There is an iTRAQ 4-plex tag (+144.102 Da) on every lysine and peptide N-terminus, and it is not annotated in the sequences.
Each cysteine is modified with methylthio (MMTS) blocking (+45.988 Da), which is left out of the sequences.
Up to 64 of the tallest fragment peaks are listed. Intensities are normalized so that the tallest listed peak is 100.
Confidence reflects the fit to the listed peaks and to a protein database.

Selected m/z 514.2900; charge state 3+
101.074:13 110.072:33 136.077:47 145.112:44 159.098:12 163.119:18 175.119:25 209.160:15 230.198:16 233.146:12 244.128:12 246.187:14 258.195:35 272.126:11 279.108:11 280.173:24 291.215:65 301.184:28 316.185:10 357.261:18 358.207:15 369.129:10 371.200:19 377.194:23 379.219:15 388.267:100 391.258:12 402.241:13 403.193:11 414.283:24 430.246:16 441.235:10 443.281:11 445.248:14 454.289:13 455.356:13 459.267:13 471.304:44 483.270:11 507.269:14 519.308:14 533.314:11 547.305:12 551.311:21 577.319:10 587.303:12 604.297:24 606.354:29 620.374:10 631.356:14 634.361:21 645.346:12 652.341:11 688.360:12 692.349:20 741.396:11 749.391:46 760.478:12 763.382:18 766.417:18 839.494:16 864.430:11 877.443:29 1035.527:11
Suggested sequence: LVGGYDQLYPK - moderate; or LVGGYDQIYPK - very low
The sequence fits with Ile and with Leu.
Precursor neutral mass: 1539.848 Da
Ion assignments for the leading candidate:
136.077: imm. Y
230.198: a1
258.195: b1
291.215: y1
357.261: b2
388.267: y2
414.283: b3
445.248: y6-H2O^2+
471.304: b4
634.361: b5
749.391: b6
877.443: b7

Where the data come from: Sampled organism(s): Acidithiobacillus ferrooxidans ATCC 53993. Sample details: strain: ATCC 53993; material: cells; itraq mix: control (114), adapted to 100 mM CdSO4 (115), 60 min shock in 75 mM CdSO4 (116). The peptides come from proteins digested with trypsin. Instrument: TripleTOF 5600.